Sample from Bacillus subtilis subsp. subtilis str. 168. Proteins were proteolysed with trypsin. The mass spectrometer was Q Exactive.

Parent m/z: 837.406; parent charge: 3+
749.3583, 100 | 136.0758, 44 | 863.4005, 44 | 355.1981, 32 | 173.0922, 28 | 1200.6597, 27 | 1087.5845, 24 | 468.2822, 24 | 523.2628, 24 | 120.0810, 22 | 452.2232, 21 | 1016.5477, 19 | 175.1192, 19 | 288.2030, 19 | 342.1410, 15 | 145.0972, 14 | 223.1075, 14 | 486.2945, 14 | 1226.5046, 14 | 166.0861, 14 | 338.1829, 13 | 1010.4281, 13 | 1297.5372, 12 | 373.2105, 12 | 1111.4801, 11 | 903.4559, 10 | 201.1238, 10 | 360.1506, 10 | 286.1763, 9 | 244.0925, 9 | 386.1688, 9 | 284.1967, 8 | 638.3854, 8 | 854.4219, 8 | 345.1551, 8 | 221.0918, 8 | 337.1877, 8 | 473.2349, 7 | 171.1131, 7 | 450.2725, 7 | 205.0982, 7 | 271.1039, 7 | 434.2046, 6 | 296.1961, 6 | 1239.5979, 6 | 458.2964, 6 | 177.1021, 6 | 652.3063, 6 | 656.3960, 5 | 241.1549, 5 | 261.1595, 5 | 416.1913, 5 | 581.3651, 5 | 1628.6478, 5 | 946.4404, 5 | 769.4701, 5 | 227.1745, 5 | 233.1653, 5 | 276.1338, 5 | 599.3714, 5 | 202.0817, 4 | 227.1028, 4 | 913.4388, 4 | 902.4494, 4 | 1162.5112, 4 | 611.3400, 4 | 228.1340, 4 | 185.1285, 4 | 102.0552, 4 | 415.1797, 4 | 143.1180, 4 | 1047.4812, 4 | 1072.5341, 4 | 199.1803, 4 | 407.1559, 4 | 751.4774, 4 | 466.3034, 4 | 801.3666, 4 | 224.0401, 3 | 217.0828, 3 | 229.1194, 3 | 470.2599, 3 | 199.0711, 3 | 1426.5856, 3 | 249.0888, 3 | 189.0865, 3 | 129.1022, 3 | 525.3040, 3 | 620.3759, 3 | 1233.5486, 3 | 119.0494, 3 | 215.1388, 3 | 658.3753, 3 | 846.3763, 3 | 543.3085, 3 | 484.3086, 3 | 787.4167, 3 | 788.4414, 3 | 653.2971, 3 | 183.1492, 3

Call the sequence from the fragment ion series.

The precursor m/z of 837.406 at charge 3+ translates to a neutral mass of 2509.196 Da.

y series, C-terminal end first, starting from the mass of water plus a proton (19.018):
y1 175.1192: +156.1014 = R
y2 338.1829: +163.0637 = Y
y3 452.2232: +114.0403 = N
y4 523.2628: +71.0396 = A
y5 652.3063: +129.0435 = E
y6 749.3583: +97.0520 = P
y7 863.4005: +114.0422 = N
y8 1010.4281: +147.0276 = M(+15.99)
y9 1111.4801: +101.0520 = T
y10 1226.5046: +115.0245 = D
y11 1297.5372: +71.0326 = A
y12 1426.5856: +129.0484 = E
y14 1628.6478: +202.0622 = a mass that would fit A + M, or C + V, or D + S
How far from the last y ion to MH+? 881.56 = a gap, left open

The b ions, taken from the N-terminus, build up from a proton (1.007):
b2 173.0922: +172.0849 = a mass that would fit A + T
b3 286.1763: +113.0841 = L/I
b4 373.2105: +87.0342 = S
b5 486.2945: +113.0840 = L/I
b6 599.3714: +113.0769 = L/I
b7 656.3960: +57.0246 = G
b8 769.4701: +113.0741 = L/I

Across the two ladders, b 769.4701 to the complement of y 1628.6478: 113.09 = L/I

These singly charged ions give only part of the sequence: [gap 172.0849]LSLLGLL[gap 202.0622]EADTM(+15.99)NPEANYR. L is written for L/I.

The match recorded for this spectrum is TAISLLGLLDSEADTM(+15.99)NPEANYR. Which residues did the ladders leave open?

172.0849 Da is TA, whose residues add up to 172.085.
202.0622 Da is DS, whose residues add up to 202.059.
The peptide's calculated mass is 2509.201 Da.

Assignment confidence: 0.99
Peak identities:
imm E	102.0552
imm Y	136.0758
internal LG-CO	143.1180
a2	145.0972
internal LG	171.1131
b2	173.0922
y1	175.1192
internal AI	185.1285
internal SE-CO	189.0865
internal SE-H2O	199.0711
internal LL-CO	199.1803
internal IS	201.1238
internal SE	217.0828
internal PE	227.1028
internal LL	227.1745
internal LD	229.1194
internal TM(+15.99)	249.0888
internal LLG	284.1967
b3	286.1763
y2	338.1829
b4-H2O	355.1981
b4	373.2105
y3	452.2232
a5	458.2964
b5-H2O	468.2822
b5	486.2945
y4	523.2628
b6-H2O	581.3651
b6	599.3714
b7-H2O	638.3854
y5	652.3063
b7	656.3960
y6	749.3583
b8-H2O	751.4774
b8	769.4701
y7-NH3	846.3763
y7	863.4005
y8-CH4SO	946.4404
y8	1010.4281
y9-CH4SO	1047.4812
y9	1111.4801
y10-CH4SO	1162.5112
y10	1226.5046
y11-CH4SO	1233.5486
y11	1297.5372
y12	1426.5856
y14	1628.6478